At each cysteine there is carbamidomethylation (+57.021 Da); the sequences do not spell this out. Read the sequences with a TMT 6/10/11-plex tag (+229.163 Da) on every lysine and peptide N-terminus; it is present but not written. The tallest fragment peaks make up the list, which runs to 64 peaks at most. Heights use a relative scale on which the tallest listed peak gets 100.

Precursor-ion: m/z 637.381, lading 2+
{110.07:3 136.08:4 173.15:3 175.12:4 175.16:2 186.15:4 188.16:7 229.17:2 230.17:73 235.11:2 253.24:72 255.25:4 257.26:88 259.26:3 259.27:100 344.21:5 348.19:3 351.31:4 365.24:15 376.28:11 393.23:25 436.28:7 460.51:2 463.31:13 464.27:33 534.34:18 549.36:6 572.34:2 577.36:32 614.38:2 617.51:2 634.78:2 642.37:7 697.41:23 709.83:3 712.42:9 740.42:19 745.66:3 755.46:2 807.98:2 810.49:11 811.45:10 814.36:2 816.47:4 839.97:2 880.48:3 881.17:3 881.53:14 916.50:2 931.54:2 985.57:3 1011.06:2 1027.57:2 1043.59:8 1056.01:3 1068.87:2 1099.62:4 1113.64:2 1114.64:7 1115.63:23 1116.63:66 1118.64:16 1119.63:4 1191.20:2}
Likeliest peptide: YALYASK
Certainty: near certain, 99%
Also possible: none
Molecular formula: C55[13C]8H98N10[15N]2O15 | Intensity explained: 40% | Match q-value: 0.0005 | Source protein: 6-phosphogluconate dehydrogenase, decarboxylating (MGAL_10B021916, A0A8B6H4C2) | Position in protein: 371-377 | Taxon: Mytilus galloprovincialis | Residues the ladder does not order: none
Explained peaks: immonium Y (136.08), intact tag (230.17), int ALY (348.19), a1 (365.24), y1 (376.28), b1 (393.23), a2 (436.28), y2 (463.31), b2 (464.27), y3 (534.34), a3 (549.36), b3 (577.36), y4 (697.41), a4 (712.42), b4 (740.42), y5 (810.49), b5 (811.45), b6-H2O (880.48), y6 (881.53)

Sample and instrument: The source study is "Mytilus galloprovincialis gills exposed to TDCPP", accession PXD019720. The sample comes from Mytilus galloprovincialis. The sample: run type: fraction series; material: gills; mixed conditions: control, solvent control (acetone) and TDCPP 10 µg/L at 7 and 28 days; extract: high pH reversed-phase peptide fraction; fraction: fraction 7. Protein digestion was performed with trypsin. For these measurements the instrument was LTQ Orbitrap Elite.